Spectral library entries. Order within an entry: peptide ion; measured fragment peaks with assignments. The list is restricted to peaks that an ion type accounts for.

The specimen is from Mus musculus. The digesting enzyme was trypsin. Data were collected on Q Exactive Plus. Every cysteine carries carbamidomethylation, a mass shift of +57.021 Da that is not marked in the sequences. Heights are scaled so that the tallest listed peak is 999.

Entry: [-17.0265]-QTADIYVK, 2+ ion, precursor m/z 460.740
m/z=72.0812, I=680 immonium V
m/z=74.0604, I=96 immonium T
m/z=84.0446, I=213 a1
m/z=84.0811, I=297 immonium K-NH3
m/z=86.0967, I=999 immonium L/I
m/z=101.0710, I=88 immonium Q
m/z=129.1019, I=401 y1-H2O
m/z=130.0860, I=270 y1-NH3
m/z=136.0753, I=325 immonium Y
m/z=147.1122, I=442 y1
m/z=185.0917, I=165 a2
m/z=213.0856, I=165 b2
m/z=246.1805, I=201 y2
m/z=392.1779, I=71 int DIY
m/z=522.3265, I=142 y4
m/z=637.3577, I=162 y5
Confidence in the match: near certain

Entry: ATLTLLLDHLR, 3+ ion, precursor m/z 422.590
m/z=110.0714, I=48 immonium H
m/z=145.0967, I=451 a2
m/z=173.0915, I=353 b2
m/z=175.1190, I=235 y1
m/z=268.1657, I=49 b3-H2O
m/z=288.2032, I=53 y2
m/z=310.2110, I=207 int LTL-H2O
m/z=327.1903, I=138 y5²⁺
m/z=328.2230, I=122 int LTL
m/z=383.7312, I=211 y6²⁺
m/z=425.2609, I=637 y3
m/z=440.2726, I=190 y7²⁺
m/z=540.2858, I=531 y4
m/z=653.3712, I=844 y5
m/z=766.4559, I=999 y6
m/z=879.5392, I=291 y7
m/z=980.5808, I=136 y8
Confidence in the match: near certain

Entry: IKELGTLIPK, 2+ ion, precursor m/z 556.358
m/z=84.0446, I=94 immonium E-H2O
m/z=84.0810, I=303 immonium K-NH3
m/z=86.0967, I=869 immonium L/I
m/z=101.1076, I=23 immonium K
m/z=102.0552, I=63 immonium E
m/z=129.1019, I=999 y1-H2O
m/z=130.0857, I=58 y1-NH3
m/z=147.1122, I=204 y1
m/z=226.1545, I=59 y2-H2O
m/z=242.1857, I=79 b2
m/z=244.1646, I=430 y2
m/z=357.2465, I=20 y3
m/z=371.2296, I=93 b3
m/z=385.2441, I=27 int LGTL
m/z=499.8128, I=96 y9²⁺
m/z=628.4011, I=22 y6
m/z=642.3791, I=28 b6
m/z=741.4793, I=71 y7
m/z=755.4590, I=88 b7
m/z=870.5307, I=183 y8
Confidence in the match: near certain

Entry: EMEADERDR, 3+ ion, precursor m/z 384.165
m/z=84.0451, I=285 immonium E-H2O
m/z=88.0400, I=108 immonium D
m/z=102.0555, I=314 a1
m/z=104.0533, I=184 immonium M
m/z=112.0872, I=82 immonium R-NH3
m/z=159.0765, I=59 int AD-CO
m/z=175.1192, I=327 y1
m/z=187.0713, I=51 int AD
m/z=223.6274, I=153 y3²⁺
m/z=233.0951, I=86 a2
m/z=243.0800, I=60 b2-H2O
m/z=279.1433, I=144 y4-H2O²⁺
m/z=288.1487, I=999 y4²⁺
m/z=290.1458, I=122 y2
m/z=337.1487, I=46 y5-NH3²⁺
m/z=345.6624, I=185 y5²⁺
m/z=381.1808, I=421 y6²⁺
m/z=436.6973, I=549 y7-H2O²⁺
m/z=445.7024, I=777 y7²⁺
m/z=511.2228, I=115 y8²⁺
m/z=558.2618, I=42 y4-NH3
m/z=673.2891, I=53 y5-NH3
Confidence in the match: near certain